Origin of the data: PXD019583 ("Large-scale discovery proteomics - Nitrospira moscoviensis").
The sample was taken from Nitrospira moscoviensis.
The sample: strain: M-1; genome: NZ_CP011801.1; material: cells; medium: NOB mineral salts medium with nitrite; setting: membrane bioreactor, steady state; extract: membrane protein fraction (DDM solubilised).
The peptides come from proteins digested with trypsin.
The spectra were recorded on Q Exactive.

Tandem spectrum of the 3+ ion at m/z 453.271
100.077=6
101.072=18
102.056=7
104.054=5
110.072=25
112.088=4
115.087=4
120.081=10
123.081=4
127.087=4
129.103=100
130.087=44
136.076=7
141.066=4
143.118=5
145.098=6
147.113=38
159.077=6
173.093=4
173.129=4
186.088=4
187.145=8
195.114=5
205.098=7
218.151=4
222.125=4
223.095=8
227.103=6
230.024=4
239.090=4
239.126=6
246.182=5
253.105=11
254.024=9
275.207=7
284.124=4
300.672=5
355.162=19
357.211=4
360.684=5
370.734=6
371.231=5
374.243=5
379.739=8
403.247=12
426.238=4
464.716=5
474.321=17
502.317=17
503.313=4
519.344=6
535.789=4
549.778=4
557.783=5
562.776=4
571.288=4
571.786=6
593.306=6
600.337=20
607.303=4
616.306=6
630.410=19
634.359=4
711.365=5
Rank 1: RVFVKQPEQVK, probability 0.99
Intensity explained: 59%
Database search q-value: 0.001
Source protein: NADH-quinone oxidoreductase subunit B (nuoB, A0A0K2G6K9)
Interpreted peaks: 129.103 is y1-H2O | 130.087 is y1-NH3 | 147.113 is y1 | 600.337 is y5 | 630.410 is b5 | 355.162 is internal-QPE | 101.072 is Imm-Q | 502.317 is b4 | 474.321 is a4 | 403.247 is b3 | 120.081 is Imm-F | 379.739 is b6 2+ | 102.056 is Imm-E | 370.734 is b6-H2O 2+ | 300.672 is y5 2+ | 246.182 is y2 | 711.365 is y6-NH3 | 374.243 is y3 | 357.211 is y3-NH3 | 112.088 is Imm-R-NH3